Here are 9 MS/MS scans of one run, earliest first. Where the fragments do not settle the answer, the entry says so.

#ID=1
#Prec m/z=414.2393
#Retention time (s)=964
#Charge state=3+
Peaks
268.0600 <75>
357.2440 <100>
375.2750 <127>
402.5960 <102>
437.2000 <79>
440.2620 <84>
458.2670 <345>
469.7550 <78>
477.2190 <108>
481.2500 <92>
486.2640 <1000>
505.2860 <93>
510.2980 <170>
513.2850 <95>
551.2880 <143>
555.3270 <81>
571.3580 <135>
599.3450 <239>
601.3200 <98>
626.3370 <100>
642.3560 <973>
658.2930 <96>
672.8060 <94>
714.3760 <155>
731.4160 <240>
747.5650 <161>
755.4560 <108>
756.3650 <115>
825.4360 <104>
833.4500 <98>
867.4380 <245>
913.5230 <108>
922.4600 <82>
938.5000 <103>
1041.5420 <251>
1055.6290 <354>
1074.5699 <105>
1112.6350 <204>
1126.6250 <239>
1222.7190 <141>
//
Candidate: LRSEIDH(+15.99)VKK
Probability: 30%
Not ruled out: another sequence or form (confidence 70%)
Observed mass: 1239.696 Da
Peak identities: [(357.2440, "y3-NH3+"), (486.2640, "b4+"), (510.2980, "y4-NH3+"), (571.3580, "a5+"), (599.3450, "b5+"), (642.3560, "y5+"), (714.3760, "b6+"), (755.4560, "y6+"), (867.4380, "b7+")]

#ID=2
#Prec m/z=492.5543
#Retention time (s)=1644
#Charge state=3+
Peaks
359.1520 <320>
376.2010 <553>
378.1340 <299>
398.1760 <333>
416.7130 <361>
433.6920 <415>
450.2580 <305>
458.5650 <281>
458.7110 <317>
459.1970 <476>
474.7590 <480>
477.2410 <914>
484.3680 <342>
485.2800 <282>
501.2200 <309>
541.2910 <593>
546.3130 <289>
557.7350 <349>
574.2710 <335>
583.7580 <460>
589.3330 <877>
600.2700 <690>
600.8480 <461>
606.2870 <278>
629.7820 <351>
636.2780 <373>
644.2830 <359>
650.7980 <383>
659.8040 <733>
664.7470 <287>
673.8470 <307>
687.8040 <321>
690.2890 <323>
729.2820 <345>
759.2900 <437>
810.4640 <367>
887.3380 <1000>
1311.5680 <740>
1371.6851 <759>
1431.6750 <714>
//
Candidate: unidentified
Observed mass: 1474.641 Da

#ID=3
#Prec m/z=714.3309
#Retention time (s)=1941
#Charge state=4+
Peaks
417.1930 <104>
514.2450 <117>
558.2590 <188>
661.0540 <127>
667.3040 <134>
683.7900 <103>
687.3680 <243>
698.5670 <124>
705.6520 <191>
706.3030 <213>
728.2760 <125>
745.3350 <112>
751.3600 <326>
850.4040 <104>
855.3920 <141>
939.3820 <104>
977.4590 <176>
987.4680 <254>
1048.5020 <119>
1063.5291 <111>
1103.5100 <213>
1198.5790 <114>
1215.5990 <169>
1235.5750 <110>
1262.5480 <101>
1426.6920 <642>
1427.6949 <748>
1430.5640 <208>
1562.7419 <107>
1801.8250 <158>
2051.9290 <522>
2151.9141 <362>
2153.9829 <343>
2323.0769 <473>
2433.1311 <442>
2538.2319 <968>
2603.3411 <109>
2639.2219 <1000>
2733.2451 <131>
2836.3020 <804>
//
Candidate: no peptide assigned
Observed mass: 2853.294 Da

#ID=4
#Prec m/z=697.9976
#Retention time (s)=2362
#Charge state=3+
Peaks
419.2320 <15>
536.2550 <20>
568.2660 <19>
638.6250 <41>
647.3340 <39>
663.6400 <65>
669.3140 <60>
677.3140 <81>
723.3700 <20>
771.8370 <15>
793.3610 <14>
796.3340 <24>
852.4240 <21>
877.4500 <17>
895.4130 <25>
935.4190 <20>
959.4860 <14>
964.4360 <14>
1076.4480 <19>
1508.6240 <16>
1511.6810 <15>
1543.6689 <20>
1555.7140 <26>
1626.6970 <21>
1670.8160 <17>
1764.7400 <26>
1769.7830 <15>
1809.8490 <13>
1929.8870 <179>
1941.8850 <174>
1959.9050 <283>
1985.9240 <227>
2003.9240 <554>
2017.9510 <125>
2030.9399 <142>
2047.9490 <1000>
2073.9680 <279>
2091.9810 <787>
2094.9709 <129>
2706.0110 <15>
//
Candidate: SAELNKEVSTNTAM(+15.99)IQTSK + an aluminium ion in place of three protons (+23.958 Da) (site open)
Probability: 40%
Not ruled out: another sequence or form (confidence 60%)
Observed mass: 2090.971 Da
Peak identities: [(723.3700, "y6+"), (796.3340, "b7+"), (877.4500, "y8-H2O+"), (895.4130, "b8+"), (964.4360, "b9-H2O+"), (2091.9810, "precursor+")]

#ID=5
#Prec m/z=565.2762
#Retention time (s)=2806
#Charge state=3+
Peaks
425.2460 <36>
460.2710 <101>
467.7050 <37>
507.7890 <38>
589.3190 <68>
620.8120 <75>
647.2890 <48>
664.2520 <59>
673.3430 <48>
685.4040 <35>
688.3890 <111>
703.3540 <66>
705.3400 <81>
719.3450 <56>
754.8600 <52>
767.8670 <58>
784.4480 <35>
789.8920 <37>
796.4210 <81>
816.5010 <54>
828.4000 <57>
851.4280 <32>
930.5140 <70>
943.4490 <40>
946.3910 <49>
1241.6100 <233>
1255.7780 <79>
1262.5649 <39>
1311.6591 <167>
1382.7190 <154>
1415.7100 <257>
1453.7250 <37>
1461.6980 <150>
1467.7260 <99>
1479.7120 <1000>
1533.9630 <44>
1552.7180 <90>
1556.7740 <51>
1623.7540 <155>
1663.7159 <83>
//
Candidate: DVD(-18.01)AAYM(+15.99)NKVELEAK
Probability: 75%
Not ruled out: D(-18.01)VDAAYM(+15.99)NKVELEAK (confidence 10%); another sequence or form (confidence 15%)
The fragments leave the site open.
Observed mass: 1692.807 Da
Peak identities (first sequence): [(460.2710, "y4+"), (589.3190, "y5+"), (620.8120, "y10++"), (688.3890, "y6+"), (789.8920, "y14++"), (930.5140, "y8+"), (1311.6591, "y11+"), (1382.7190, "y12+"), (1415.7100, "y13-CH4SO+"), (1461.6980, "y13-H2O+"), (1479.7120, "y13+")]

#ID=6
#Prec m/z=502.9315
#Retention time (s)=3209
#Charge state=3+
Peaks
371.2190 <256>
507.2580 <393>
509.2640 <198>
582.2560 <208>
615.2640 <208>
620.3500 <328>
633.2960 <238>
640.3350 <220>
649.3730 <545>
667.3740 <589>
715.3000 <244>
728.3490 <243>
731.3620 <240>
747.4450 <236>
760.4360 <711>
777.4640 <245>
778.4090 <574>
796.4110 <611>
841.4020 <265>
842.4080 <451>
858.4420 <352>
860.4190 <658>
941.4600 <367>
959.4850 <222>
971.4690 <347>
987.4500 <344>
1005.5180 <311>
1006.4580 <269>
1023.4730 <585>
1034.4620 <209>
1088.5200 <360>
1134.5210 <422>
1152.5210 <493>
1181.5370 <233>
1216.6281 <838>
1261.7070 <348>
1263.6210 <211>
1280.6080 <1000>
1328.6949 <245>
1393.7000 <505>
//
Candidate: LLKEYQ(-17.03)ELM(+15.99)NVK
Probability: 75%
Not ruled out: another sequence or form (confidence 25%)
Observed mass: 1505.773 Da
Peak identities: [(507.2580, "y4+"), (620.3500, "y5+"), (731.3620, "y6-H2O+"), (842.4080, "y7-H2O+"), (860.4190, "y7+"), (959.4850, "y8-CH4SO+"), (1006.4580, "y8-NH3+"), (1023.4730, "y8+"), (1088.5200, "y9-CH4SO+"), (1134.5210, "y9-H2O+"), (1152.5210, "y9+"), (1280.6080, "y10+"), (1393.7000, "y11+")]

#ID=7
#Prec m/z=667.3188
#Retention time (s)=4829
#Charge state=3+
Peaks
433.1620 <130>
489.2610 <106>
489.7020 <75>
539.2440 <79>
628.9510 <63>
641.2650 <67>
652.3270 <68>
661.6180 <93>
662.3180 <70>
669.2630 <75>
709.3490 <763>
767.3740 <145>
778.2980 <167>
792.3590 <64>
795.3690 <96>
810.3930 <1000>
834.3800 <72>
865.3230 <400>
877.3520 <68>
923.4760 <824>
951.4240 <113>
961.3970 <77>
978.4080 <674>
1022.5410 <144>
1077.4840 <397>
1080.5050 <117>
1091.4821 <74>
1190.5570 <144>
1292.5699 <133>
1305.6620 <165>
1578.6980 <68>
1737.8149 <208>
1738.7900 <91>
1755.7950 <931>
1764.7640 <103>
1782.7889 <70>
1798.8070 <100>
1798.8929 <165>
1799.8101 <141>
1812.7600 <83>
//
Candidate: SLPGQNEDLVLTGYQVDK + an aluminium ion in place of three protons (+23.958 Da) (site open)
Probability: 90%
Not ruled out: n/a
Observed mass: 1998.935 Da
Peak identities: [(489.2610, "y4+"), (652.3270, "y5+"), (709.3490, "y6+"), (810.3930, "y7+"), (865.3230, "b8+"), (923.4760, "y8+"), (961.3970, "b9-NH3+"), (978.4080, "b9+"), (1022.5410, "y9+"), (1077.4840, "b10+"), (1190.5570, "b11+"), (1738.7900, "b16+"), (1782.7889, "y16-NH3+"), (1799.8101, "y16+")]

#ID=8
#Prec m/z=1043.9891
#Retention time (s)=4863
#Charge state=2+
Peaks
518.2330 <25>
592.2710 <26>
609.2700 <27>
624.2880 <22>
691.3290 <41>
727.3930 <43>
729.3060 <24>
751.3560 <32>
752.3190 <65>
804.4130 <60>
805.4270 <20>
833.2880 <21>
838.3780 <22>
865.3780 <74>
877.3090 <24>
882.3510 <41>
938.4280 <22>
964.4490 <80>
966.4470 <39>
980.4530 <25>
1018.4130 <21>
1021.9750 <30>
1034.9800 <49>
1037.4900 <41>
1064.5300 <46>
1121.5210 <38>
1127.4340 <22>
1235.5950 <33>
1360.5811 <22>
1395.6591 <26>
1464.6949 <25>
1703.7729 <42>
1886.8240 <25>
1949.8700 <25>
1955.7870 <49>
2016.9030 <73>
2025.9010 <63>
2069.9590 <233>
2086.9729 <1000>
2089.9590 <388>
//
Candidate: LSLQDAVSQGVIDQDM(+15.99)ATR with an aluminium ion in place of three protons (+23.958 Da) (unlocalised)
Probability: 40%
Not ruled out: another sequence or form (confidence 60%)
Observed mass: 2085.964 Da
Peak identities: [(609.2700, "y5+"), (751.3560, "b7+"), (838.3780, "b8+"), (966.4470, "b9+"), (1034.9800, "precursor-H2O++"), (1121.5210, "y10+"), (1886.8240, "y17+"), (2086.9729, "precursor+")]

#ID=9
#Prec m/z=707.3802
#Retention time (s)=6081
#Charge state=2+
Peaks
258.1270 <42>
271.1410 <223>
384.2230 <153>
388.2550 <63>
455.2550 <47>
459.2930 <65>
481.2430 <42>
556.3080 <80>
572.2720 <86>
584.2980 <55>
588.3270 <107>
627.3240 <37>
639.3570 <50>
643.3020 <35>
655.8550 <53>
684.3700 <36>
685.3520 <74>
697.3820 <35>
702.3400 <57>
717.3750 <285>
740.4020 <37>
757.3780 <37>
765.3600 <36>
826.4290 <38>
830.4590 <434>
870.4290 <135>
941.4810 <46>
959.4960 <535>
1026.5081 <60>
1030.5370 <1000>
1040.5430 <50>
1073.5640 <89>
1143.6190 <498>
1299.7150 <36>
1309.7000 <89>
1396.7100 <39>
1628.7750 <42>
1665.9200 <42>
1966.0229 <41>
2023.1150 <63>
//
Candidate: NK(+27.99)LAELEEALQK
Probability: 90%
Not ruled out: n/a
Modified residues: formylation on K2
Bond coverage: 9 of 11
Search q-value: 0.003
Observed mass: 1412.746 Da
Peak identities: [(271.1410, "b2+"), (384.2230, "b3+"), (388.2550, "y3+"), (455.2550, "b4+"), (459.2930, "y4+"), (556.3080, "a5+"), (584.2980, "b5+"), (588.3270, "y5+"), (697.3820, "b6+"), (717.3750, "y6+"), (826.4290, "b7+"), (830.4590, "y7+"), (941.4810, "y8-H2O+"), (959.4960, "y8+"), (1026.5081, "b9+"), (1030.5370, "y9+"), (1143.6190, "y10+"), (1299.7150, "y11+")]

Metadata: The sample was sourced from Homo sapiens. Sample conditions: material: esophageal biopsy. Digestion: trypsin. Note that the instrument was timsTOF Pro 2.